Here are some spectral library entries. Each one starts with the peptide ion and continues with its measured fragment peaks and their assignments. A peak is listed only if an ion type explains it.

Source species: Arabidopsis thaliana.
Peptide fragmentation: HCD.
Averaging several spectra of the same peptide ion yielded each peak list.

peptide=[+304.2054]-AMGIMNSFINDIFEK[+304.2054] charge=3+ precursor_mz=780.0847
104.052	19	M immonium
184.071	13	internal NS-H2O
202.081	16	internal NS
230.076	20	internal ND
246.089	11	internal MN
305.208	12	tag ion
343.159	20	internal IND
376.245	66	b1
451.313	40	y1
507.284	30	b2
564.306	100	b3
580.355	19	y2
649.395	30	a4
677.390	95	b4
727.424	30	y3
808.427	31	b5
922.472	23	b6
991.496	24	b7-H2O
1009.505	18	b7
Match confidence: 99%

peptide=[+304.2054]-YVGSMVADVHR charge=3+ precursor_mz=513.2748
104.053	20	M immonium
110.071	100	H immonium
136.075	43	Y immonium
158.093	12	y1-NH3
175.118	54	y1
237.132	7	internal VH
295.151	12	y2-NH3
305.209	11	tag ion
312.177	16	y2
411.245	25	y3
440.279	13	a1
468.272	38	b1
597.312	14	y5
624.363	9	b3
Match confidence: 99%

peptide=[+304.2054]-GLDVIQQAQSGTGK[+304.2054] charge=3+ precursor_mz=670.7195
101.071	16	Q immonium
200.102	6	internal QA
242.150	6	internal IQ
257.124	6	internal QQ
305.210	6	tag ion
328.163	3	internal QQA
362.230	13	b1
447.319	5	a2
451.315	8	y1
475.314	9	b2
508.335	10	y2
590.341	100	b3
661.417	7	a4
666.405	6	y4
689.409	58	b4
753.438	8	y5
802.495	19	b5
930.552	7	b6
Match confidence: 99%